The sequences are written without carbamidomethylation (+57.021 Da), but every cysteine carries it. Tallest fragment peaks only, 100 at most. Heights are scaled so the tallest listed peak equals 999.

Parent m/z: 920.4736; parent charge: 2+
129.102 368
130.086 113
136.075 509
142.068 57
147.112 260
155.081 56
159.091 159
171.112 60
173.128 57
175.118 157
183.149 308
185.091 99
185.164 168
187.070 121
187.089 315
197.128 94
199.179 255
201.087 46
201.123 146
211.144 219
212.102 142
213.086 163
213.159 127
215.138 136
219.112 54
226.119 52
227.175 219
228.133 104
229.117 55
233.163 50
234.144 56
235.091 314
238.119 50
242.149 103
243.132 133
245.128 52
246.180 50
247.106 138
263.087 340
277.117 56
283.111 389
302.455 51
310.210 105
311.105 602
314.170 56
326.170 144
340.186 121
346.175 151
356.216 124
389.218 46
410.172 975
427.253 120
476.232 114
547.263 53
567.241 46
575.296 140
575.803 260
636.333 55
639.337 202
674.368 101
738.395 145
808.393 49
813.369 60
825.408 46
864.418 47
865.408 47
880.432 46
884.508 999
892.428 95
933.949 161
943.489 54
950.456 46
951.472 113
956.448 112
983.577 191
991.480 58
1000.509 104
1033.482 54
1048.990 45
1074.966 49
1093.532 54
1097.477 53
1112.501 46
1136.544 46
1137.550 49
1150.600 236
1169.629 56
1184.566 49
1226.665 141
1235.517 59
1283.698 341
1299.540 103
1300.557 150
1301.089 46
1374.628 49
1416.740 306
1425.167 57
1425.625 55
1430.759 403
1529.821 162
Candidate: M[Oxidation]YVFGGWVPLVVDDVK
Confidence: almost certain
Mods: oxidation on M1
Molecular formula: C88H130N18O23S
Theoretical neutral mass: 1838.9277 Da
Measured neutral mass: 1838.933 Da
Identified fragments:
- 129.102: y1-H2O
- 130.086: y1-NH3
- 136.075: immonium Y
- 147.112: y1
- 159.091: immonium W
- 246.180: y2
- 247.106: b2-CH4SO
- 283.111: a2
- 310.210: VPL internal
- 311.105: b2
- 314.170: VVD internal
- 346.175: b3-CH4SO
- 410.172: b3
- 427.253: LVVD internal
- 476.232: y4
- 575.296: y5
- 674.368: y6
- 884.508: y8
- 892.428: b8-CH4SO
- 983.577: y9
- 1169.629: y10
- 1226.665: y11
- 1283.698: y12
- 1430.759: y13
- 1529.821: y14

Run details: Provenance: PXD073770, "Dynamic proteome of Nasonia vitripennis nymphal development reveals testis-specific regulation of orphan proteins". The sample was prepared from Nasonia vitripennis. The proteins were cleaved with trypsin. The data come from Q Exactive HF.